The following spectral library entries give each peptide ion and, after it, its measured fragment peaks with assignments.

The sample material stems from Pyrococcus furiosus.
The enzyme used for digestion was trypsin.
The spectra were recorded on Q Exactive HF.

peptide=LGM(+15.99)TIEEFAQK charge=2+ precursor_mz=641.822
120.081 38 F immonium
124.039 7
129.103 43 y_1-H2O
130.087 10 y_1-NH3
136.076 10
144.102 14
147.114 15 y_1
155.082 8
171.114 31 b_2
175.119 11
205.063 10 int. GM(+15.99)
206.668 100
210.026 10
218.463 9
255.633 9
258.145 35 y_2-NH3
288.100 18
303.534 14
318.147 14 b_3
346.208 32 y_3
400.267 47
401.188 14 b_4-H2O
406.154 8
493.277 31 y_4
506.244 17
508.237 9
541.311 14
551.308 15
622.309 14 y_5
633.296 10 p-NH3 2+
751.358 51 y_6
864.445 21 y_7
911.526 44
965.486 36 y_8
Probability correct: 0.99

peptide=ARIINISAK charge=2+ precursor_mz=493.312
120.080 13
129.103 86 y_1-H2O
130.087 66 y_1-NH3
131.082 7 int. SA-CO
136.076 12
140.026 7
147.113 67 y_1
159.077 8 int. SA
175.119 11
178.053 7
200.141 10 y_2-H2O
206.693 100
211.120 14 b_2-NH3
218.150 25 y_2
283.108 33
305.182 12 y_3
315.218 9
429.215 50
454.314 11 b_4
475.113 8
486.856 8
568.360 61 b_5
653.444 38 a_6
681.442 14 b_6
750.472 10
768.472 10 b_7
812.511 14
839.510 11 b_8
901.073 9
Probability correct: 0.99